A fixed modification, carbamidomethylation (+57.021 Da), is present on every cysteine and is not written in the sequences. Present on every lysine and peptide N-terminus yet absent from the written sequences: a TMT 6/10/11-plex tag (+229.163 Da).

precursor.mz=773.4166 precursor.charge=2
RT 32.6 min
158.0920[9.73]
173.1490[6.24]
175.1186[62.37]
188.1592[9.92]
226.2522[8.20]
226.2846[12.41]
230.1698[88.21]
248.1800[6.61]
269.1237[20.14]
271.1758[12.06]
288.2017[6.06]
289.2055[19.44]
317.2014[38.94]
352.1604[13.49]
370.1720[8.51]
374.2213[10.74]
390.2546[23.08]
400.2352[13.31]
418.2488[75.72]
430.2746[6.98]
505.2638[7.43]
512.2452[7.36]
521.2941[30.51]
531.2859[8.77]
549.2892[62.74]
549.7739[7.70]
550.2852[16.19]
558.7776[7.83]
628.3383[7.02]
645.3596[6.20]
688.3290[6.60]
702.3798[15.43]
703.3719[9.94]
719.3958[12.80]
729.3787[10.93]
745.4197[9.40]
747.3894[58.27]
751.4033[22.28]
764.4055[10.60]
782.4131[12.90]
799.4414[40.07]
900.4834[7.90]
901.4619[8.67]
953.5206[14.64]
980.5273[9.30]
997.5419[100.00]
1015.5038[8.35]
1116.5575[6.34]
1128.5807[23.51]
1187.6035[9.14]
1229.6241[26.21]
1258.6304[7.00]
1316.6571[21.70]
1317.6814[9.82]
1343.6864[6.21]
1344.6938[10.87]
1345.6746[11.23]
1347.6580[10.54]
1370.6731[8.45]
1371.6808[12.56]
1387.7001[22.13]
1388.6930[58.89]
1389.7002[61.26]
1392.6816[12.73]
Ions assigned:
997.5419 → y10
230.1698 → tag ion
418.2488 → b2
549.2892 → b3
175.1186 → y1
747.3894 → b5
799.4414 → y8
317.2014 → b1
521.2941 → a3
1229.6241 → y12
1128.5807 → y11
390.2546 → a2
269.1237 → int PGN
289.2055 → a1
702.3798 → y7
400.2352 → b2-H2O
782.4131 → y8-NH3
719.3958 → a5
271.1758 → y2-NH3
729.3787 → b5-H2O
764.4055 → precursor-H2O++
158.0920 → y1-NH3
1187.6035 → b10
531.2859 → b3-H2O
901.4619 → b7
370.1720 → int TPGN
1015.5038 → b8
900.4834 → y9
512.2452 → int PGNTAA
628.3383 → b4-H2O
1258.6304 → b11
430.2746 → y4
1116.5575 → b9
645.3596 → y6
288.2017 → y2
Plausible peptides:
- STMPTPGNTAALR: almost certain
Chemical formula: C62[13C]4H113N18[15N]O21S
Monoisotopic mass: 1544.8184 Da
Error: +0.2 ppm
Intensity explained: 67%
Backbone bonds with an ion: 12 of 12
Protein: Conserved oligomeric Golgi complex subunit 5 (COG5, Q9UP83)
Location: 315-327
Measured neutral mass: 1544.819 Da
Residues whose order the peaks leave open: none

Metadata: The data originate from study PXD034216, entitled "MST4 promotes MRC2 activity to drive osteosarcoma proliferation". This one is from Homo sapiens. Recorded for this sample: strain: SaOS-2; material: osteosarcoma cells; tmt mix: MST4 overexpression and empty vector control, three replicates each. Cleavage enzyme: trypsin. The mass spectrometer used was Orbitrap Fusion, with HCD as the fragmentation method.